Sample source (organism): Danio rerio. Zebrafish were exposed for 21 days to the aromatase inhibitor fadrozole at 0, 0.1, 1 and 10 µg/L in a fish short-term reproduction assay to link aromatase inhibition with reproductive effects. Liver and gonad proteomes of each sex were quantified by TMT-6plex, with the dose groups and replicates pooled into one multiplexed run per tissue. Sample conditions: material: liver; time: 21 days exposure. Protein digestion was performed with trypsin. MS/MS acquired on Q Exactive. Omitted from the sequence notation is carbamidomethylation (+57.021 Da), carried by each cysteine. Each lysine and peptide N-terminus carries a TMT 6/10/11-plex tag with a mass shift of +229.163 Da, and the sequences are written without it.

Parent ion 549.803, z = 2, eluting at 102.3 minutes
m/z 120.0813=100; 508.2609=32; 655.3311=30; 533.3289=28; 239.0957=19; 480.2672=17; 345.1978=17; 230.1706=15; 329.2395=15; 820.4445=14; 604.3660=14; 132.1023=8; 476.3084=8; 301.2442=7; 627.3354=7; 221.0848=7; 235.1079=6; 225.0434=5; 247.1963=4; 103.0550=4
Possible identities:
1) VFGATDFL: 0.99
PTMs: only the fixed ones
Formula: C50[13C]4H80N9[15N]O14
Monoisotopic mass: 1097.5960 Da
Intensity explained: 58%
Bond coverage: 6 of 7
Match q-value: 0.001
Specificity: one end was not made by the enzyme
Peak annotations:
132.1023: y_1
329.2395: b_1
476.3084: b_2
533.3289: b_3
604.3660: b_4
820.4445: b_6
301.2442: a_1
120.0813: imm(F)
230.1706: whole tag